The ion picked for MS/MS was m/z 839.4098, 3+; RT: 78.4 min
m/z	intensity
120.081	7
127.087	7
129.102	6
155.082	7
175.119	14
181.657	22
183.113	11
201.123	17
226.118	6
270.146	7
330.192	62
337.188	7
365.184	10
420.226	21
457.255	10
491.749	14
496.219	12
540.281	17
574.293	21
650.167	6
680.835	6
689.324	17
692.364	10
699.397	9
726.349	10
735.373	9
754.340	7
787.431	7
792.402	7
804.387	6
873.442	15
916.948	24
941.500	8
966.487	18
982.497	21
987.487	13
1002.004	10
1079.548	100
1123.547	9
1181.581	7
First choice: EVGPMAVSSANISGHPPPVDAEQAR (0.90)
Mods: none
Theoretical neutral mass: 2515.2125 Da
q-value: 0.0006
Peak assignments: 1079.548 (y10); 916.948 (y18^2); 574.293 (y5); 982.497 (y9); 966.487 (y19^2); 201.123 (a2); 689.324 (y6); 540.281 (y10^2); 873.442 (y17^2); 491.749 (y9^2); 175.119 (y1); 496.219 (b5-18); 365.184 (b4-18); 1002.004 (y20^2); 155.082 (int(GP)); 127.087 (int(GP-28)); 680.835 (y13^2)

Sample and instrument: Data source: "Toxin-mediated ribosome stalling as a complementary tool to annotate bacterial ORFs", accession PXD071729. The material is from Mycobacterium tuberculosis H37Rv. The enzyme used for digestion was trypsin. Spectra from Orbitrap Eclipse.